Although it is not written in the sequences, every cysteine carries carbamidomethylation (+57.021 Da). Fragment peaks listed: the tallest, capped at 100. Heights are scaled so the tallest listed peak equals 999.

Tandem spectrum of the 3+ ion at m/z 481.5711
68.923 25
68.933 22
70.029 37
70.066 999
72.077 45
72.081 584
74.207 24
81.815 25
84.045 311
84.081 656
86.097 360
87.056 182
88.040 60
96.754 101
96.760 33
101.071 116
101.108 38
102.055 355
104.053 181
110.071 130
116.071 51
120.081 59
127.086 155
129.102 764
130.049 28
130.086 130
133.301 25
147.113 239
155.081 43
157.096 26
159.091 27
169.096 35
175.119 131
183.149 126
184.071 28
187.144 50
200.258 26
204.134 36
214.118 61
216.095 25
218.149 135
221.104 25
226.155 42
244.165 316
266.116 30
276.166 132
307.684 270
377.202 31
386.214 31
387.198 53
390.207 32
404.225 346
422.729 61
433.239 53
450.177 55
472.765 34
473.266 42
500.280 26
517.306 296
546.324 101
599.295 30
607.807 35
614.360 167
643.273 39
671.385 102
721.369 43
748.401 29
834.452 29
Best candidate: NNREEEGPLQTR (99%)
PTMs: none
Formula: C57H95N21O23
Theoretical neutral mass: 1441.6910 Da
Mass error: +0.3 ppm
Cleavages seen: 8 of 11
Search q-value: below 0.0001
Measured neutral mass: 1441.691 Da
Stretches of unproven order: R3-E5
Assigned peaks: 70.07 Imm-P, 84.05 Imm-E-18, 86.10 Imm-L/I, 87.06 a1, 101.07 Imm-Q, 102.06 Imm-E, 175.12 y1, 276.17 y2, 307.68 y5^2+, 386.21 y3-18, 387.20 y3-17, 404.23 y3, 500.28 y4-17, 517.31 y4, 599.30 y10-17^2+, 607.81 y10^2+, 614.36 y5, 643.27 b5, 671.39 y6

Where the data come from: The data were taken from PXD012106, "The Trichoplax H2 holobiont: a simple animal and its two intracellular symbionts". Species of origin: Trichoplax sp. H2. Sample conditions: material: whole animals. Protein cleavage by trypsin. The instrument in this experiment was Q Exactive; ions were fragmented by HCD.